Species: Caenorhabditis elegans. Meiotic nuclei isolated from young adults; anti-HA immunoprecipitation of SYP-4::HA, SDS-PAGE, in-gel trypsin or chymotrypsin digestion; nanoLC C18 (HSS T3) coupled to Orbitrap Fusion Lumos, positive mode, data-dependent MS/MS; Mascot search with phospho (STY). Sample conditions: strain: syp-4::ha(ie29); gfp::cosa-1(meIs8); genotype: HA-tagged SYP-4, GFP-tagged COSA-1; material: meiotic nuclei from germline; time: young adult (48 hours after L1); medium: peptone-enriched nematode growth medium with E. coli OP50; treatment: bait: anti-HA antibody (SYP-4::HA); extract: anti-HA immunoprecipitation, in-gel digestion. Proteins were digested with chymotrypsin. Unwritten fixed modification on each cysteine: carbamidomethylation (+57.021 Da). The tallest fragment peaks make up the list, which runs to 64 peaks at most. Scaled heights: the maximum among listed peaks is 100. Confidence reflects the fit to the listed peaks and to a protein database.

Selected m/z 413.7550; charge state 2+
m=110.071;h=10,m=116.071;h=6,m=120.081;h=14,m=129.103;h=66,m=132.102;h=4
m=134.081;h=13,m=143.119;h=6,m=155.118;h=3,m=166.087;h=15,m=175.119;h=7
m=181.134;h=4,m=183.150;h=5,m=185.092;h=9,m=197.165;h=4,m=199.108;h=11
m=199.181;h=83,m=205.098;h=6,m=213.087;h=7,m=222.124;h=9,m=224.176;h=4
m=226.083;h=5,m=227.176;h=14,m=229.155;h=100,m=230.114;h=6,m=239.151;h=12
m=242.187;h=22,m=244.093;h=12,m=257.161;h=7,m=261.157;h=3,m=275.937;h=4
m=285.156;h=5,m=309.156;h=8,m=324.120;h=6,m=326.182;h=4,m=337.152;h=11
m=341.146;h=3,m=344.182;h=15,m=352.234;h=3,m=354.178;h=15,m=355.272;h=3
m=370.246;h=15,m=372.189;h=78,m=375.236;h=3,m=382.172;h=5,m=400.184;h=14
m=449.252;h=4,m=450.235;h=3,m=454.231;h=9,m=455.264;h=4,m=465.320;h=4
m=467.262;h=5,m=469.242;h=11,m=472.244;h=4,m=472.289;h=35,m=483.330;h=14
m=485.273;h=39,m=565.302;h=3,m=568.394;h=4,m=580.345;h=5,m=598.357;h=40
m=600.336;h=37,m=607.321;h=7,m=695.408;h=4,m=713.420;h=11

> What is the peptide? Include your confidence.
{"LLKQDPL": "very strong"}

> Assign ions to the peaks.
| m/z | ion |
|---|---|
| 229.155 | y2 |
| 199.181 | a2 |
| 372.189 | int. KQD |
| 598.357 | b5 |
| 485.273 | int. LKQD |
| 600.336 | y5 |
| 344.182 | y3 |
| 370.246 | int. LKQ |
| 483.330 | b4 |
| 227.176 | b2 |
| 713.420 | y6 |
| 469.242 | int. KQDP |
| 454.231 | y4-H2O |
| 580.345 | b5-H2O |
| 132.102 | y1 |
| 695.408 | b6 |
| 472.244 | y4 |
| 465.320 | b4-H2O |
| 341.146 | int. QDP |
| 355.272 | b3 |